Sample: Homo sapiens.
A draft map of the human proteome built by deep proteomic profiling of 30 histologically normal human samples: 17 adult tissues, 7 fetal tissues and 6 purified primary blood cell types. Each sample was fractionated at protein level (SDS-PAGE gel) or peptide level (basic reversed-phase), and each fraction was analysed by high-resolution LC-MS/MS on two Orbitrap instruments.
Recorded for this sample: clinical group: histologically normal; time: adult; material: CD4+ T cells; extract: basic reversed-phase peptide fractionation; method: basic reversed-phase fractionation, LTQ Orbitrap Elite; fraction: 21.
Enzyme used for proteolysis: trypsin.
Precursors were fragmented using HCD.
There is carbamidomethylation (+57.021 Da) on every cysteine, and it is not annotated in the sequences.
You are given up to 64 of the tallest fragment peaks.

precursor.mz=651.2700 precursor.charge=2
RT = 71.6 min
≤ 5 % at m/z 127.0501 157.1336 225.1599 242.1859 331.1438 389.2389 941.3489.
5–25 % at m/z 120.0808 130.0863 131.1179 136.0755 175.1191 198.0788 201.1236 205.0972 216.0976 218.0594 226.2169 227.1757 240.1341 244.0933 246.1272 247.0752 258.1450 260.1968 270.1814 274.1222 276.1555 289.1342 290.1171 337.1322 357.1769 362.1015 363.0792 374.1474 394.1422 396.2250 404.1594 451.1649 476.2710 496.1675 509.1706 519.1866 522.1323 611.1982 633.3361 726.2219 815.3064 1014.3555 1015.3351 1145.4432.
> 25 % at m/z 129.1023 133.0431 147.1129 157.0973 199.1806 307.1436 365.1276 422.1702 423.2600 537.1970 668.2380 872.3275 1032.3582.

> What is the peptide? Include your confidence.
1) (+43.01)-LICGFMDDCK (confidence 99%)

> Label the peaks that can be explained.
- 120.0808: imm F
- 129.1023: a1
- 130.0863: y1-NH3
- 133.0431: imm C(cam)
- 147.1129: y1
- 157.0973: b1
- 205.0972: internal GF
- 218.0594: internal CG
- 242.1859: a2
- 246.1272: internal IC-CO
- 247.0752: internal MD
- 270.1814: b2
- 274.1222: internal IC
- 289.1342: y2-H2O
- 290.1171: y2-NH3
- 307.1436: y2
- 331.1438: internal ICG
- 362.1015: internal MDD
- 365.1276: internal CGF
- 394.1422: internal FMD
- 404.1594: y3-H2O
- 422.1702: y3
- 451.1649: internal GFMD
- 496.1675: internal CGFM
- 509.1706: internal FMDD
- 519.1866: y4-H2O
- 522.1323: internal MDDC
- 537.1970: y4
- 668.2380: y5
- 815.3064: y6
- 872.3275: y7
- 1014.3555: y8-H2O
- 1015.3351: y8-NH3
- 1032.3582: y8
- 1145.4432: y9

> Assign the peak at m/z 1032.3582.
What appears at m/z 1032.3582 is y8, namely the last 8 residues (CGFMDDCK), charge 1+.